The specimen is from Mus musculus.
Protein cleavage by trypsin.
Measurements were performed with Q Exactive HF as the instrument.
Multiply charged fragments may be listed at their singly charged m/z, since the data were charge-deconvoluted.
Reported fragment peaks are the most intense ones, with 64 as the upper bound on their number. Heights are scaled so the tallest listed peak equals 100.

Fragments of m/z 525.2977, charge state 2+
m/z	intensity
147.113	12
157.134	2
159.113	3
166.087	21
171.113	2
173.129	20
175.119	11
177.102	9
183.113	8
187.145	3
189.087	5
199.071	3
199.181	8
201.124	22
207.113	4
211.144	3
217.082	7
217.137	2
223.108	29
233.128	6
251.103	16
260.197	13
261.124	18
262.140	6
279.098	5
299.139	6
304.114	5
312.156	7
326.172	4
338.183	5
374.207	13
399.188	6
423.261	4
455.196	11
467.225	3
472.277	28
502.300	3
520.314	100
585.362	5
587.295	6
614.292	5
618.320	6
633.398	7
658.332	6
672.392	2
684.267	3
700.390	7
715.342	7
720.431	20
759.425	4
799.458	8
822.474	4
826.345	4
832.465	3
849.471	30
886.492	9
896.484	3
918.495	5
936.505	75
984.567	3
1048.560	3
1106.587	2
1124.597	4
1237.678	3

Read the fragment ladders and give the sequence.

The precursor has m/z 525.2977 and charge 2+, which gives a neutral mass of 1048.581 Da.

From the C-terminus, the y series, with water plus one proton (19.018) as its origin:
y1 147.113: +128.095 = K
y2 260.197: +113.084 = L/I
y3 423.261: +163.064 = Y
y4 520.314: +97.053 = P
y5 633.398: +113.084 = L/I
y6 720.431: +87.033 = S
y7 849.471: +129.040 = E
y8 936.505: +87.034 = S
End of the y ladder to MH+: 113.08 = L/I

The peptide matched here is ISESIPYLK; its mass is calculated as 1048.580 Da. Caveat: nothing in these steps tells L from I.

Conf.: very high, 99%
Explained peaks: 147.11 = y1, 173.13 = a2, 183.11 = b2-H2O, 189.09 = int(SE-CO), 199.07 = int(SE-H2O), 201.12 = b2, 211.14 = int(IP), 217.08 = int(SE), 233.13 = int(PY-CO), 260.20 = y2, 261.12 = int(PY), 304.11 = int(SES), 312.16 = b3-H2O, 374.21 = int(IPY), 399.19 = b4-H2O, 423.26 = y3, 502.30 = y4-H2O, 520.31 = y4, 633.40 = y5, 720.43 = y6, 849.47 = y7, 918.50 = y8-H2O, 936.51 = y8